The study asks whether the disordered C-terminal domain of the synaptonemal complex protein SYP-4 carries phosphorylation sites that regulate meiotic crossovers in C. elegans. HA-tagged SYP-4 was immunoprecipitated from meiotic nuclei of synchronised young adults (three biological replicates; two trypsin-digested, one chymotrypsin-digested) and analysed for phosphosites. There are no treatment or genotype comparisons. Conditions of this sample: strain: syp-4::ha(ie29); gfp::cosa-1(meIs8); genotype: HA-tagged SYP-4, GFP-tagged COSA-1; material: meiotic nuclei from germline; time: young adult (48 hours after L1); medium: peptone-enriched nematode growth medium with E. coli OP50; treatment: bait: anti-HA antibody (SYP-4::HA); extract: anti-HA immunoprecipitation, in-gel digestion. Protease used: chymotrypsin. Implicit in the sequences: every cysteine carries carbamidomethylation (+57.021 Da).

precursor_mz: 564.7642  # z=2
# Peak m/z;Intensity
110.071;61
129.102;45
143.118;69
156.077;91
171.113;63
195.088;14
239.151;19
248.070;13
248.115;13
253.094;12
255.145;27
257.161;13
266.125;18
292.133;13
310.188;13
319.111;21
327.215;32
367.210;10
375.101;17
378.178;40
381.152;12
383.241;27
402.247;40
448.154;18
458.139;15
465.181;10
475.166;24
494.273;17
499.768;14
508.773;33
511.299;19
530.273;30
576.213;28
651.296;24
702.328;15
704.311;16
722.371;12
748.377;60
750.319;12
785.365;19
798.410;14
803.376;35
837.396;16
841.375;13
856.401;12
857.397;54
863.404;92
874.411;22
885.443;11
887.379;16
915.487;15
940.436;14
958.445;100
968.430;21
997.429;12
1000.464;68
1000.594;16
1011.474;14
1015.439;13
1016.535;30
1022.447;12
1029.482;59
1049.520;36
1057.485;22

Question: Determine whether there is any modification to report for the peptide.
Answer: Negative.

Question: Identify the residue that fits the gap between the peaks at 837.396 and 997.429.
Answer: Gap 160.033: cysteine (C) with carbamidomethylation, residue mass 160.031.

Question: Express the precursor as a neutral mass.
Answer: The expression (m/z − 1.00728) × 2 evaluates to 1127.514 Da.

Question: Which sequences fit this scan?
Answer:
* AGHDNRVSCL (high)

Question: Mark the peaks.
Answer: y7 = 863.40; y8 = 1000.46; Imm-H = 110.07; y6 = 748.38; b6 = 651.30; y9 = 1057.49; b3 = 266.13; b8 = 837.40; y2 = 292.13; b3-H2O = 248.12; b9 = 997.43; b4 = 381.15

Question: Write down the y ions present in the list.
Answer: y2, y6, y7, y8 and y9.